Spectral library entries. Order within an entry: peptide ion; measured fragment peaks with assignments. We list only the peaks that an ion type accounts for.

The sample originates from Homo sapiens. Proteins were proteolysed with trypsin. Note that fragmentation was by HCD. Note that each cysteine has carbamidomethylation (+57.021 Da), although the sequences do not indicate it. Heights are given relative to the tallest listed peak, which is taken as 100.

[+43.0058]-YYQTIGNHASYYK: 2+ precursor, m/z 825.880
207.076 23 [b1]
292.128 26 [YQ internal]
299.138 18 [YY-28 internal]
310.175 19 [y2]
327.132 16 [YY internal]
370.139 17 [b2]
560.272 26 [y4]
581.238 26 [b4-18]
599.246 8 [b4]
631.305 10 [y5]
632.304 20 [y11-18(2+)]
632.801 27 [y11-17(2+)]
722.843 28 [y12(2+)]
768.372 9 [y6]
816.880 9 [precursor-18(2+)]
817.369 20 [precursor-17(2+)]
882.409 11 [y7]
939.429 100 [y8]
1052.507 52 [y9]
1153.559 68 [y10]
1264.599 22 [y11-17]
1281.604 18 [y11]
ID confidence: 99%